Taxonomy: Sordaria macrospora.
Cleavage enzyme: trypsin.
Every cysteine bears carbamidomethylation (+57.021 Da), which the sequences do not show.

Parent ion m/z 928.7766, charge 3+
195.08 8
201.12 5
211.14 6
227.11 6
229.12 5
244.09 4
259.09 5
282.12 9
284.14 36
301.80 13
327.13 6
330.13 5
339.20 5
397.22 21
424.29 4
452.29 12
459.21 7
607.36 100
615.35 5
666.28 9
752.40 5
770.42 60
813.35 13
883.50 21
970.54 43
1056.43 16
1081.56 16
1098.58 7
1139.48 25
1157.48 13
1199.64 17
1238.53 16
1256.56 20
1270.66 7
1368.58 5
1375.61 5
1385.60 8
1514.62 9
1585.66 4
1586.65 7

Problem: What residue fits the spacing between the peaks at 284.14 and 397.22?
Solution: It works out to 113.08, which fits leucine or isoleucine (L/I) (residue mass 113.08).

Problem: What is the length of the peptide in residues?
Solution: Peptide length = 26 residues.

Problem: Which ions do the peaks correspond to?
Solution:
227.11,y2
284.14,y3
397.22,y4
607.36,y6
770.42,y7
883.50,y8
970.54,y9
1098.58,y10
1199.64,y11
1270.66,y12
282.12,b3
666.28,b7
813.35,b8
1056.43,b10
1157.48,b11
1256.56,b12
1385.60,b13
1514.62,b14
1585.66,b15
1081.56,y10-NH3
1139.48,b11-H2O
1238.53,b12-H2O
1368.58,b13-NH3
201.12,int TV
211.14,int PL
229.12,int VE
244.09,int NE
259.09,int EE
330.13,int EEA
452.29,int PLIGA
459.21,int ETVE
1586.65,b15 M+1

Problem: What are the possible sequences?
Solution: GHSPSEAFNETVEEATQSLYPLIGAH
Probability correct: 99%
Alternatives: n/a

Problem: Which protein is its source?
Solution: Ketol-acid reductoisomerase, mitochondrial (SMACR_03111, A0A8S8ZUD5), residues 287 to 312.

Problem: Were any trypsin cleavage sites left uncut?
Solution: None present.

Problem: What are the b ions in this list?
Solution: b3, b7, b8, b10, b11, b12, b13, b14 and b15.